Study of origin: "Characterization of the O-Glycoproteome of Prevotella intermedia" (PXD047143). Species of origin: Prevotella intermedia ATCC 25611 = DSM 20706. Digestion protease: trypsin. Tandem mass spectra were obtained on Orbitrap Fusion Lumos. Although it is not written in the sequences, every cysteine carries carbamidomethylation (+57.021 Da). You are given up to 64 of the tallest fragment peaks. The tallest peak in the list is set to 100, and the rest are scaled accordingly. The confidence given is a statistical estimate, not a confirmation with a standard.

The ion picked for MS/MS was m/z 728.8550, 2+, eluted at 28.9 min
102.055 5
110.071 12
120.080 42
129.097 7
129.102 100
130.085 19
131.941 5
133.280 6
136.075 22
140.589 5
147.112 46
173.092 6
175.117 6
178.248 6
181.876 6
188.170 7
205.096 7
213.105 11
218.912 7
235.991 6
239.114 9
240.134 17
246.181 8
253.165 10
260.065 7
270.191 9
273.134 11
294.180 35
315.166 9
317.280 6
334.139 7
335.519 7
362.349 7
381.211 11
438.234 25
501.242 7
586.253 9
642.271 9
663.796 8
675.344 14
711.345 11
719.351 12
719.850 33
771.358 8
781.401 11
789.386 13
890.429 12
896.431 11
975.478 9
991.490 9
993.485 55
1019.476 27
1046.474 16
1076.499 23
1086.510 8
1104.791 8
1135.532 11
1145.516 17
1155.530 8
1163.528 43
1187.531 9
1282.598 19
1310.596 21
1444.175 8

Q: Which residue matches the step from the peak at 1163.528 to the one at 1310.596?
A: Observed 147.068, residue mass 147.068, matched to phenylalanine (F).

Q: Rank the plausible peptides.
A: LRFEENTQ[Deamidated]GSFK
Assignment confidence: secure, 99%

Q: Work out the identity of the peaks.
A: 102.055 imm E | 120.080 imm F | 129.102 y1-18 | 130.085 y1-17 | 147.112 y1 | 253.165 b2-17 | 270.191 b2 | 294.180 y2 | 381.211 y3 | 438.234 y4 | 663.796 y11-17(2+) | 675.344 b5 | 719.850 prec-18(2+) | 789.386 b6 | 890.429 b7 | 1019.476 b8 | 1076.499 b9 | 1135.532 a10 | 1145.516 b10-18 | 1163.528 b10 | 1282.598 a11 | 1310.596 b11

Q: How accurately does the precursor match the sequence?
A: Theoretical m/z 728.8570; mass error -2.7 ppm.

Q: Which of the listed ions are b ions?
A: b2, b5, b6, b7, b8, b9, b10 and b11.

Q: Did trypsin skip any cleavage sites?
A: The peptide has 1, after R2.